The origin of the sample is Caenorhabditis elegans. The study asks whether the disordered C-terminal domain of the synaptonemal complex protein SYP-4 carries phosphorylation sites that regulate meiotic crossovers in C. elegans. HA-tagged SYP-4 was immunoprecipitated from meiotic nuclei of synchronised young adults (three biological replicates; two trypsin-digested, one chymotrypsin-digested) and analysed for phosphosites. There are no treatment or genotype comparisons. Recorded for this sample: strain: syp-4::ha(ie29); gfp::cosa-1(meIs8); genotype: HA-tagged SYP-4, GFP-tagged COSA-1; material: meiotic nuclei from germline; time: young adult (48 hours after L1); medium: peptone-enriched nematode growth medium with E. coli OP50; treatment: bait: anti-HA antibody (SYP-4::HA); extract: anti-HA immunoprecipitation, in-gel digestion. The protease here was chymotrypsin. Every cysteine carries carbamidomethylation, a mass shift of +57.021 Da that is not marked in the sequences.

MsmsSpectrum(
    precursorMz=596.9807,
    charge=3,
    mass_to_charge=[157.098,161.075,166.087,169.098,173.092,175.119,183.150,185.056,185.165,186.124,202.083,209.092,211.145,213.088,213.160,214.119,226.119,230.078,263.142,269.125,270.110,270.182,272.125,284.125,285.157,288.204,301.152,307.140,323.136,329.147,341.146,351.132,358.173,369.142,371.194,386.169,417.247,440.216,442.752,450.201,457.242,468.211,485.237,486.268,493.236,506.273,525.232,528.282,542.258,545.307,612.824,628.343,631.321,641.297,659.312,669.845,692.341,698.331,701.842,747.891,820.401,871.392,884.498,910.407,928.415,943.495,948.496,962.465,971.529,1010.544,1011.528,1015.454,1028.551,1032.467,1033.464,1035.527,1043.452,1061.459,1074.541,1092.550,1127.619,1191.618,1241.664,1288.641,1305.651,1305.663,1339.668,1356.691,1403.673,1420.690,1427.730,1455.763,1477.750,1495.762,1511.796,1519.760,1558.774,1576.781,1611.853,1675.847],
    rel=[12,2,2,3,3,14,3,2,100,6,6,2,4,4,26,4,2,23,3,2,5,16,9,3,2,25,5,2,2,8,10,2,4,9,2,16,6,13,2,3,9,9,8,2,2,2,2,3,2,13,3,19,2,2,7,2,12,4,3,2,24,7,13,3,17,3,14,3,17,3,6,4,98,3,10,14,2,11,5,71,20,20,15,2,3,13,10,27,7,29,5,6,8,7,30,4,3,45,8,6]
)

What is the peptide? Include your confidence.
LVGVDNVGSKQM[Oxidation]QEIR, very high, 99%

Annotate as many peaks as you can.
175.119: y1, 288.204: y2, 417.247: y3, 545.307: y4, 692.341: y5, 820.401: y6, 948.496: y7, 1035.527: y8, 1092.550: y9, 1191.618: y10, 1305.663: y11, 1420.690: y12, 1519.760: y13, 1576.781: y14, 1675.847: y15, 213.160: b2, 270.182: b3, 528.282: y4-NH3, 628.343: y5-CH4SO, 884.498: y7-CH4SO, 971.529: y8-CH4SO, 1028.551: y9-CH4SO, 1074.541: y9-H2O, 1127.619: y10-CH4SO, 1241.664: y11-CH4SO, 1288.641: y11-NH3, 1356.691: y12-CH4SO, 1403.673: y12-NH3, 701.842: y12-H2O^2, 1455.763: y13-CH4SO, 1558.774: y14-H2O, 1611.853: y15-CH4SO, 185.165: a2, 157.098: int. VG, 186.124: int. NV-CO, 202.083: int. DN-CO, 214.119: int. NV, 230.078: int. DN, 272.125: int. GVD, 329.147: int. VDN, 358.173: int. NVGS, 371.194: int. QEI, 386.169: int. GVDN

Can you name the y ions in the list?
y1, y2, y3, y4, y5, y6, y7, y8, y9, y10, y11, y12, y13, y14 and y15.

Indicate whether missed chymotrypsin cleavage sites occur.
The number of missed sites is 1: after L1.